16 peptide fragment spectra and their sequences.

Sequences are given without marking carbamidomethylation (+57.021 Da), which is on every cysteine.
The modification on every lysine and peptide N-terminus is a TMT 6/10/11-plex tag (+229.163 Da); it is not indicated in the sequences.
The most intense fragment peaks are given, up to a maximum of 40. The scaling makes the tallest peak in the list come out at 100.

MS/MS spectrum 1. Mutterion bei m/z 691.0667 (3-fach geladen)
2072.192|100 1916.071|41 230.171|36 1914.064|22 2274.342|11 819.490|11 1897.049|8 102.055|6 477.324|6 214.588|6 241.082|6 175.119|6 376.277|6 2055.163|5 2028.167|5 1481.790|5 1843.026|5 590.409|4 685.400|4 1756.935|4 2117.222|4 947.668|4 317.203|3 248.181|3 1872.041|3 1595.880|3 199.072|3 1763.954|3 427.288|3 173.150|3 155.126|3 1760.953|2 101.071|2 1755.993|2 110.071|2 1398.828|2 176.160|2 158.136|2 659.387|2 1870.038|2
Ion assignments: 376.277 y(1); 477.324 y(2); 590.409 y(3); 947.668 y(4); 317.203 b(1); 1481.790 b(10); 102.055 imm(E); 230.171 intact tag
Putative peptide: SSSSTTTNEKITK
Estimated probability: 0.90
Modified residues: only the fixed ones
Molecular formula: C79[13C]12H158N19[15N]3O31
Protein match: AT-rich interactive domain-containing protein 1A (ARID1A, O14497)
Order not shown by the fragments: S2-E9

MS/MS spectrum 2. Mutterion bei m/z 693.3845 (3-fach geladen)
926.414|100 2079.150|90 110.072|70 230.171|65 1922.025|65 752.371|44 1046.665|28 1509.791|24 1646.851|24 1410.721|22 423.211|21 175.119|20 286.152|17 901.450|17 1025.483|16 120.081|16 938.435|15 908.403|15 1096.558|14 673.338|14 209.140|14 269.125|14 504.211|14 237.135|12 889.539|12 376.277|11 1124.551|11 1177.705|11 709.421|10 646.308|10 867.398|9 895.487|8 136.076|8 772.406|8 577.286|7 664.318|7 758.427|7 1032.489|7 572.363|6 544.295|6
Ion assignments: 376.277 y(1); 1046.665 y(5); 1177.705 y(6); 544.295 b(3); 673.338 b(4); 772.406 b(5); 901.450 b(6); 1032.489 b(7); 230.171 intact tag
Putative peptide: GQEEVEMPSKEK
Estimated probability: 0.90
Modified residues: only the fixed ones
Molecular formula: C81[13C]12H155N18[15N]3O29S
Protein match: Protein RRP5 homolog (PDCD11, Q14690)
Order not shown by the fragments: G1-E3, P8-E11

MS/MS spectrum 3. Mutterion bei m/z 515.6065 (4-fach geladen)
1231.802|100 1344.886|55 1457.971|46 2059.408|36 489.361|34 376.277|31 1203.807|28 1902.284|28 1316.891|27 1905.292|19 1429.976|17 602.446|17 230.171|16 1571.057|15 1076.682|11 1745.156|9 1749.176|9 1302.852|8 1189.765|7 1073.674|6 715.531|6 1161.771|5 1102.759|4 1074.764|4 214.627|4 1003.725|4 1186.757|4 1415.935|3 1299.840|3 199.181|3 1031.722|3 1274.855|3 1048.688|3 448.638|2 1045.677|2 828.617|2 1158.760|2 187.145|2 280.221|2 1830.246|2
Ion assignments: 376.277 y(1); 489.361 y(2); 602.446 y(3); 715.531 y(4); 828.617 y(5); 1031.722 b(3); 1102.759 b(4); 1231.802 b(5); 1344.886 b(6); 1457.971 b(7); 1571.057 b(8); 1003.725 a(3); 1074.764 a(4); 1203.807 a(5); 1316.891 a(6); 1429.976 a(7); 2059.408 precursor; 230.171 intact tag
Putative peptide: KSKAELLLLK
Estimated probability: 0.99
Modified residues: only the fixed ones
Molecular formula: C85[13C]16H179N17[15N]4O22
Protein match: General transcription factor 3C polypeptide 2 (GTF3C2, Q8WUA4)
Order not shown by the fragments: K1-K3

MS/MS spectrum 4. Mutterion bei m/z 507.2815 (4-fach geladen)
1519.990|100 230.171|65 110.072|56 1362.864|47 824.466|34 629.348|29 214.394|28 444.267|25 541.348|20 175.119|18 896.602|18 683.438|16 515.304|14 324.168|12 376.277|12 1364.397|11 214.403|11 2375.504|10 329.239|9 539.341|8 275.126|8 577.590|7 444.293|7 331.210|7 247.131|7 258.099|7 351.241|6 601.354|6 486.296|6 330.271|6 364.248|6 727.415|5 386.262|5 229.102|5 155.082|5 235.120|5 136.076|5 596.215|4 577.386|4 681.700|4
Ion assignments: 175.119 y(1); 331.210 y(3); 444.293 y(4); 541.348 y(5); 727.415 y(7); 824.466 y(8); 329.239 b(1); 444.267 b(2); 515.304 b(3); 629.348 b(4); 601.354 a(4); 324.168 internal SVH; 110.072 imm(H); 230.171 intact tag
Putative peptide: VDANISVHHPGEPLGVR
Estimated probability: 0.99
Modified residues: only the fixed ones
Molecular formula: C86[13C]4H145N26[15N]O26
Protein match: Glutamyl-tRNA(Gln) amidotransferase subunit B, mitochondrial (GATB, O75879)
Order not shown by the fragments: I5-H9, G11-E12, G15-V16

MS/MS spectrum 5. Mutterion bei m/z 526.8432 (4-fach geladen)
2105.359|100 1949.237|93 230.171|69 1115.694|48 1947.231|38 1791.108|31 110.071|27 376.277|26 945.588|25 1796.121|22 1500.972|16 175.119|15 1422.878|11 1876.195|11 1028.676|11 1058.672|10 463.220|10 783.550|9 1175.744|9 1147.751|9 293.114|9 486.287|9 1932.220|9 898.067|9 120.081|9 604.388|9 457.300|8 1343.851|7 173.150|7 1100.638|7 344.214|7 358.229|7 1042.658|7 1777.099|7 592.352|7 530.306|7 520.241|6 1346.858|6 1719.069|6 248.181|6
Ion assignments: 376.277 y(1); 604.388 y(3); 344.214 b(1); 457.300 b(2); 1500.972 b(7); 1058.672 y(5)-H2O; 230.171 intact tag
Putative peptide: NITKLKDEVK
Estimated probability: 0.90
Modified residues: only the fixed ones
Molecular formula: C84[13C]16H174N18[15N]4O25
Protein match: RNA-binding protein 26 (RBM26, Q5T8P6)
Order not shown by the fragments: T3-D7, E8-V9

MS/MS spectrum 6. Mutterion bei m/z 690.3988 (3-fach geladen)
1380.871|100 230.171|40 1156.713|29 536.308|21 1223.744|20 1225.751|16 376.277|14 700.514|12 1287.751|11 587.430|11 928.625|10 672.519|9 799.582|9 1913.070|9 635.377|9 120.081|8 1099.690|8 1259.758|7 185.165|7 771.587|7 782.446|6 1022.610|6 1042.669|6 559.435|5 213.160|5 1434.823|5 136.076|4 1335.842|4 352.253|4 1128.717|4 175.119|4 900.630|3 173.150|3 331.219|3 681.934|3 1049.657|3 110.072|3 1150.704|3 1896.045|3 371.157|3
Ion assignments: 376.277 y(1); 536.308 y(2); 635.377 y(3); 782.446 y(4); 587.430 b(1); 700.514 b(2); 799.582 b(3); 928.625 b(4); 1042.669 b(5); 1099.690 b(6); 1156.713 b(7); 1287.751 b(8); 1434.823 b(9); 559.435 a(1); 672.519 a(2); 771.587 a(3); 900.630 a(4); 1128.717 a(7); 1259.758 a(8); 185.165 internal LV-CO; 213.160 internal LV; 120.081 imm(F); 230.171 intact tag
Putative peptide: KLVENGGMFVCK
Estimated probability: 0.99
Modified residues: only the fixed ones
Molecular formula: C84[13C]12H160N19[15N]3O23S2
Protein match: Transcription elongation factor SPT5 (SUPT5H, O00267)
Order not shown by the fragments: none

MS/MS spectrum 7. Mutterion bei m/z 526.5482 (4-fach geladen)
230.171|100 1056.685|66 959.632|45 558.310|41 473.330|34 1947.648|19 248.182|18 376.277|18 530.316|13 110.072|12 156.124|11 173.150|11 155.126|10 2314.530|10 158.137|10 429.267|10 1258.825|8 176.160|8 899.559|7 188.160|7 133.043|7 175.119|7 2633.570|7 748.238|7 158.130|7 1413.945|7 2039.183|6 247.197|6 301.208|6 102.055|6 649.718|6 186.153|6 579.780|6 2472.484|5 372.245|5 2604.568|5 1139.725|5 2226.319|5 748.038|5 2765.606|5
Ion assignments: 376.277 y(1); 959.632 y(4); 1056.685 y(5); 301.208 b(1); 372.245 b(2); 429.267 b(3); 558.310 b(4); 1139.725 y(6)-CH4SO; 530.316 a(4); 102.055 imm(E); 230.171 intact tag
Putative peptide: AAGEPGTSM(+15.99)PPEKK
Estimated probability: 0.95
Modified residues: oxidation on M9
Molecular formula: C83[13C]12H158N19[15N]3O28S
Protein match: E3 ubiquitin-protein ligase BRE1A (RNF20, Q5VTR2)
Order not shown by the fragments: P5-M9, P11-K13

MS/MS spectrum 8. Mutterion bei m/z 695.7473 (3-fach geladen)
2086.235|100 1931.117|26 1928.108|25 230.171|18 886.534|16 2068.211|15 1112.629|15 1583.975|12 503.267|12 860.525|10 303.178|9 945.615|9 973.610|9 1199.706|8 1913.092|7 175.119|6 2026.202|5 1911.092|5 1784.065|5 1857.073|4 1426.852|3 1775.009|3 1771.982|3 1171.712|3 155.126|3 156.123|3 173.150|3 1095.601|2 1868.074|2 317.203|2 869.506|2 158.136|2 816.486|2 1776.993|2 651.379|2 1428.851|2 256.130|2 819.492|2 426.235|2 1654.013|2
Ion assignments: 175.119 y(1); 303.178 y(2); 886.534 y(5); 1112.629 y(7); 317.203 b(1); 503.267 b(3); 860.525 b(4); 973.610 b(5); 1199.706 b(7); 1654.013 b(9); 869.506 y(5)-NH3; 1095.601 y(7)-NH3; 945.615 a(5); 1171.712 a(7); 230.171 intact tag
Putative peptide: SADKIPEPKEQR
Estimated probability: 0.99
Modified residues: only the fixed ones
Molecular formula: C83[13C]12H160N21[15N]3O27
Protein match: Protein PRRC2C (PRRC2C, Q9Y520)
Order not shown by the fragments: A2-D3, P6-E7, P8-K9

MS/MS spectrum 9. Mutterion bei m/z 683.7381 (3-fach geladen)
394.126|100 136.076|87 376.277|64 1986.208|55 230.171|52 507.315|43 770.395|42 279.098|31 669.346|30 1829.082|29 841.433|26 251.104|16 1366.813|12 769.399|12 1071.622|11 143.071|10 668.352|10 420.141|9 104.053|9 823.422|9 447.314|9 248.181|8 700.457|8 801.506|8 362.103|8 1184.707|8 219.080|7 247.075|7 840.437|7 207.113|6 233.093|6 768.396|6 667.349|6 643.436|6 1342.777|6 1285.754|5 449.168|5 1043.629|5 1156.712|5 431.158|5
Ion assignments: 376.277 y(1); 447.314 y(2); 643.436 y(4); 700.457 y(5); 801.506 y(6); 1071.622 b(7)-CH4SO; 1184.707 b(8)-CH4SO; 1285.754 b(9)-CH4SO; 1342.777 b(10)-CH4SO; 104.053 imm(M); 230.171 intact tag
Putative peptide: GEM(+15.99)KGSAITGPVAK
Estimated probability: 0.90
Modified residues: oxidation on M3
Molecular formula: C81[13C]12H160N19[15N]3O26S
Protein match: Large ribosomal subunit protein uL14 (RPL23, P62829)
Order not shown by the fragments: G1-I8, P11-V12

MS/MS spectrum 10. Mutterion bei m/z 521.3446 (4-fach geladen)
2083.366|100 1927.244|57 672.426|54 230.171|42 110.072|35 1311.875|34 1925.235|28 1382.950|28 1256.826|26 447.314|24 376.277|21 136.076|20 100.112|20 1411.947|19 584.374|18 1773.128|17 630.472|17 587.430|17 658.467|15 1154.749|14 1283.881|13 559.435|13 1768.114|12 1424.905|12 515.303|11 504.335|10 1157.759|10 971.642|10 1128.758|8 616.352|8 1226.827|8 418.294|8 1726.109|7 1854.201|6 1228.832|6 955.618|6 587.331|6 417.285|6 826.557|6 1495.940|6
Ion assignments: 376.277 y(1); 504.335 y(2); 672.426 y(4); 1128.758 y(6); 1424.905 y(9); 1495.940 y(10); 587.430 b(1); 658.467 b(2); 826.557 b(4); 1311.875 b(6); 559.435 a(1); 630.472 a(2); 1283.881 a(6); 230.171 intact tag
Putative peptide: KAPAQKVPAQK
Estimated probability: 0.99
Modified residues: only the fixed ones
Molecular formula: C84[13C]16H172N20[15N]4O22
Protein match: Large ribosomal subunit protein eL14 (RPL14, P50914)
Order not shown by the fragments: P3-A4, P8-A9

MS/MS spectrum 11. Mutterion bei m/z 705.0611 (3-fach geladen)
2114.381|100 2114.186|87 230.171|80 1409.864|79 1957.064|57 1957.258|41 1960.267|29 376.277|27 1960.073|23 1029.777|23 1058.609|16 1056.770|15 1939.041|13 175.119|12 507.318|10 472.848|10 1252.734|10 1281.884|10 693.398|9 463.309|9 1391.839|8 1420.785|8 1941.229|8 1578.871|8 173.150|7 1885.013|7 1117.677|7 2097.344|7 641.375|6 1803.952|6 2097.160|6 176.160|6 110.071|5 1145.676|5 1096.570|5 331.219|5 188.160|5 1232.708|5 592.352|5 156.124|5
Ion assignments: 376.277 y(1); 507.318 y(2); 693.398 y(3); 1096.570 y(8); 331.219 b(1); 1145.676 b(7); 1232.708 b(8); 1420.785 b(10); 1117.677 a(7); 230.171 intact tag
Putative peptide: TNSQKGASSTWMK
Estimated probability: 0.90
Modified residues: only the fixed ones
Molecular formula: C83[13C]12H156N21[15N]3O27S
Protein match: CCAAT/enhancer-binding protein zeta (CEBPZ, Q03701)
Order not shown by the fragments: N2-K5, G6-A7, S9-T10

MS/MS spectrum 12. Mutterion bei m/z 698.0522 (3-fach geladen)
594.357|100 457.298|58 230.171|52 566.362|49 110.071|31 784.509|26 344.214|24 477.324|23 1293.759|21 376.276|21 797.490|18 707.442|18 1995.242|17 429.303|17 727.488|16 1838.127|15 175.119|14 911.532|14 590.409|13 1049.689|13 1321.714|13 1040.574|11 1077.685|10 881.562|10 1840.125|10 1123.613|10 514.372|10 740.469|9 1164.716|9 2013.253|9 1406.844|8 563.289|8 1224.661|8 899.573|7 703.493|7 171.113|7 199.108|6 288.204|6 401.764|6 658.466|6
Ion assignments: 175.119 y(1); 288.204 y(2); 514.372 y(4); 740.469 y(6); 797.490 y(7); 911.532 y(8); 1040.574 y(9); 344.214 b(1); 457.298 b(2); 594.357 b(3); 707.442 b(4); 1123.613 y(10)-CH4SO; 1224.661 y(11)-CH4SO; 1321.714 y(12)-CH4SO; 429.303 a(2); 566.362 a(3); 171.113 internal PT-CO; 199.108 internal PT; 110.071 imm(H); 230.171 intact tag
Putative peptide: NLHIPTM(+15.99)ENGPELILR
Estimated probability: 0.99
Modified residues: oxidation on M7
Molecular formula: C89[13C]4H155N24[15N]O27S
Protein match: Branched-chain-amino-acid aminotransferase, mitochondrial (BCAT2, O15382)
Order not shown by the fragments: P5-M7, P11-E12

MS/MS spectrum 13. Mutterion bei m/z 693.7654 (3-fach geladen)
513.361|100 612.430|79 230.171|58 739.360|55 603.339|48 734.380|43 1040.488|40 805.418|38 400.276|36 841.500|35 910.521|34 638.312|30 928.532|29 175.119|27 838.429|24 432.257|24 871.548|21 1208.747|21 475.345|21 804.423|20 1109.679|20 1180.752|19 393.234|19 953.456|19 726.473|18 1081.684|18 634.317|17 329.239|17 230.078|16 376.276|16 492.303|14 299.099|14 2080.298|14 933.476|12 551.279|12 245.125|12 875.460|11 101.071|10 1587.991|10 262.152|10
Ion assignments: 376.276 y(1); 475.345 y(2); 871.548 y(6); 1587.991 y(10); 393.234 b(1); 492.303 b(2); 1109.679 b(5); 1208.747 b(6); 1081.684 a(5); 1180.752 a(6); 230.171 intact tag
Putative peptide: YVPKYVPLADVK
Estimated probability: 0.90
Modified residues: only the fixed ones
Molecular formula: C92[13C]12H166N17[15N]3O23
Protein match: Lamina-associated polypeptide 2, isoforms beta/gamma (TMPO, P42167)
Order not shown by the fragments: P3-Y5, P7-D10

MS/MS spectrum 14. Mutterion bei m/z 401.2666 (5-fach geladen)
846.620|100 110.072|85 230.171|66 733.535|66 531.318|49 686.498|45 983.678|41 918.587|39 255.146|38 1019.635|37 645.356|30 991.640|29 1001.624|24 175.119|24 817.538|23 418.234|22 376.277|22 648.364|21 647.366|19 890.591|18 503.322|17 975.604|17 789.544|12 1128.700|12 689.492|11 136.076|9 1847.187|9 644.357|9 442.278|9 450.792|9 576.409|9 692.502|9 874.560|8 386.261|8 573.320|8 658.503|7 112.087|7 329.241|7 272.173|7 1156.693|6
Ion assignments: 376.277 y(1); 733.535 y(2); 846.620 y(3); 983.678 y(4); 329.241 b(1); 686.498 b(2); 817.538 b(3); 918.587 b(4); 1019.635 b(5); 1156.693 b(6); 450.792 b(4)-H2O²⁺; 1001.624 b(5)-H2O; 658.503 a(2); 789.544 a(3); 890.591 a(4); 991.640 a(5); 1128.700 a(6); 110.072 imm(H); 230.171 intact tag
Putative peptide: VKMTTHLKK
Estimated probability: 0.99
Modified residues: only the fixed ones
Molecular formula: C80[13C]16H168N18[15N]4O20S
Protein match: Small ubiquitin-related modifier 1 (SUMO1, P63165)
Order not shown by the fragments: none

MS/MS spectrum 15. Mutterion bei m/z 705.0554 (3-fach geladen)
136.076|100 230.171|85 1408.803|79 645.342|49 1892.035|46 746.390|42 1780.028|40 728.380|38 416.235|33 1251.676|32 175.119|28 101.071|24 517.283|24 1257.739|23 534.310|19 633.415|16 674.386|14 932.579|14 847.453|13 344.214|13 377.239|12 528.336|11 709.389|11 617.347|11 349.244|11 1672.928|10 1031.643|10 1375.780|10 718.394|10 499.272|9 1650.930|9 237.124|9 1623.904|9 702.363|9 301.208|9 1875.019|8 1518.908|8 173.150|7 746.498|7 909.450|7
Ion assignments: 175.119 y(1); 674.386 y(6); 1031.643 y(7); 1257.739 y(9); 377.239 b(1); 709.389 b(4); 1672.928 y(13)-CH4SO; 1375.780 b(8)-CH4SO; 349.244 a(1); 101.071 imm(Q); 230.171 intact tag
Putative peptide: FFQGM(+15.99)PEKPTTTVR
Estimated probability: 0.90
Modified residues: oxidation on M5
Molecular formula: C90[13C]8H155N21[15N]2O26S
Protein match: DNA mismatch repair protein Msh2 (MSH2, P43246)
Order not shown by the fragments: F2-G4, P6-E7, P9-V13

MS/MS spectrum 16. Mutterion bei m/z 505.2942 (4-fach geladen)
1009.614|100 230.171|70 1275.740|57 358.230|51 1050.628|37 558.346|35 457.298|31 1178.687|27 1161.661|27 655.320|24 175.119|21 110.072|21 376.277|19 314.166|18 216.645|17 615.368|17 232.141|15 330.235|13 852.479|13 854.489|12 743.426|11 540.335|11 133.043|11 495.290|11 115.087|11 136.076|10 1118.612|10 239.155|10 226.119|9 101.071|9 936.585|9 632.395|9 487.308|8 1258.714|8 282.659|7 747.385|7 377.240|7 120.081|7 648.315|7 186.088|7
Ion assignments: 175.119 y(1); 936.585 y(6); 1050.628 y(7); 1178.687 y(8); 1275.740 y(9); 358.230 b(1); 457.298 b(2); 558.346 b(3); 615.368 b(4); 743.426 b(5); 1161.661 y(8)-NH3; 1258.714 y(9)-NH3; 540.335 b(3)-H2O; 330.235 a(1); 186.088 internal GQ; 226.119 internal QP; 101.071 imm(Q); 120.081 imm(F); 230.171 intact tag
Putative peptide: QVTGQPQNASFVKR
Estimated probability: 0.99
Modified residues: only the fixed ones
Molecular formula: C83[13C]8H150N24[15N]2O25
Protein match: Torsin-1A-interacting protein 1 (TOR1AIP1, Q5JTV8)
Order not shown by the fragments: A9-K13

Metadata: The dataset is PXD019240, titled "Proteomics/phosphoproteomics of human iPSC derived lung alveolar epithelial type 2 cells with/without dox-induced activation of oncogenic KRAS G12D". Sample from Homo sapiens. Enzyme: trypsin. Measured on Q Exactive HF-X. Processing: isotope clusters collapsed and converted to charge 1; other peaks left as measured.